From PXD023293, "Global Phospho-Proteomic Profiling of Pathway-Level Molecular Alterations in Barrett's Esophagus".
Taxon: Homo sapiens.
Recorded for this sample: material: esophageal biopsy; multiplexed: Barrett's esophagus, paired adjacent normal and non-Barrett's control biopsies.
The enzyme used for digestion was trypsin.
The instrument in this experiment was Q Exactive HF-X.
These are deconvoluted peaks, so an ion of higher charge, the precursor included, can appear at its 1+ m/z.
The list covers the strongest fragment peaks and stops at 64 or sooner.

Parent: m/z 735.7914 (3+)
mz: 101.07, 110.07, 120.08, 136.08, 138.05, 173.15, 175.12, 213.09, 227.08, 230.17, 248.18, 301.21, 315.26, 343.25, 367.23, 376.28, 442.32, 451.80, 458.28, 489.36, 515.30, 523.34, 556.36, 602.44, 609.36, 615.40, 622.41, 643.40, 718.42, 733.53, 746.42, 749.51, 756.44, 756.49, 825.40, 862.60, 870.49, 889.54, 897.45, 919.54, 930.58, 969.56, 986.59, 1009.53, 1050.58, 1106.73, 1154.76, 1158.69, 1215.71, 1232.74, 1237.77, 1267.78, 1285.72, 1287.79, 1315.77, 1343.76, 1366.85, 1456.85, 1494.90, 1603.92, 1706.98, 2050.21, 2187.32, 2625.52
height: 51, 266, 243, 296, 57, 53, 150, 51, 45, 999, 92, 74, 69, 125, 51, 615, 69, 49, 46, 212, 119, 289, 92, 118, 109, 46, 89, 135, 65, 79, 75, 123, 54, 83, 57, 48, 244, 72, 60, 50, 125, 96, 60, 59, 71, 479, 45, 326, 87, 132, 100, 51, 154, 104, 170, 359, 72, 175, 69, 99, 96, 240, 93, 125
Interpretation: [TMT6plex]-NK[TMT6plex]TQIDGQLFLIK[TMT6plex]
Confidence: 0.99
PTMs: a TMT 6/10/11-plex tag on the N-terminus, a TMT 6/10/11-plex tag on K2 and a TMT 6/10/11-plex tag on K13
Error: +1.0 ppm
Explained intensity: 42%
Bond coverage: 8 of 12
Taxon: Homo sapiens
Annotation: 101.07: Q immonium; 120.08: F immonium; 230.17: tag ion; 376.28: y(1); 489.36: y(2); 602.44: y(3); 749.51: y(4); 862.60: y(5); 930.58: b(4); 1158.69: b(6); 1215.71: b(7); 1315.77: a(8); 1343.76: b(8); 1456.85: b(9); 1603.92: b(10)